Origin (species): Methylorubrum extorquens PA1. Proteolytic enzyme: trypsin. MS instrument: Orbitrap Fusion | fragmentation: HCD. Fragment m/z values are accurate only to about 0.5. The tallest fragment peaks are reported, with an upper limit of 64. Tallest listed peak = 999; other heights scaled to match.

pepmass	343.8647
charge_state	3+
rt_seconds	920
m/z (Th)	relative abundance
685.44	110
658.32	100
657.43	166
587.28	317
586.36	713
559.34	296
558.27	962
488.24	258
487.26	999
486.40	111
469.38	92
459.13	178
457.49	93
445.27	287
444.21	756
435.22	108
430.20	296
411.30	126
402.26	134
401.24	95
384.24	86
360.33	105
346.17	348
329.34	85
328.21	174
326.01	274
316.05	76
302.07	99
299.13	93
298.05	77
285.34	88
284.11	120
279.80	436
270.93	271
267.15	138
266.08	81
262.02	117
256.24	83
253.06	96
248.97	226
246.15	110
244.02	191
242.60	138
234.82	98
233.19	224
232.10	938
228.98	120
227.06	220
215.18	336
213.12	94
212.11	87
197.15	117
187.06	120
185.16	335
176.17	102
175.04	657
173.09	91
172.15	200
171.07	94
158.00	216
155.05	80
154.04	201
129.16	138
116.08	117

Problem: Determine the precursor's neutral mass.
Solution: Evaluating 3 × (m/z − 1.00728) gives 1028.572 Da.

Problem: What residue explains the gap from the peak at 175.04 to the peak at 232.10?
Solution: For a gap of 57.06, the match is glycine (G), with residue mass 57.02.

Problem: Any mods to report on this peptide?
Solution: None to report.

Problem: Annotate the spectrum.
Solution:
175.04: y1 +R
232.10: y2 +G
444.21: y4 +VI
430.20: b4
487.26: b5 +G
586.36: b6 +V
328.21: y3-NH3
227.06: b2-NH3
284.11: b3-NH3
244.02: b2 or b5(2+)
445.27: y4 iso1
488.24: b5 iso1
587.28: b6 iso1

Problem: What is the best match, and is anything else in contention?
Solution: SRGEGVVIGR [99%]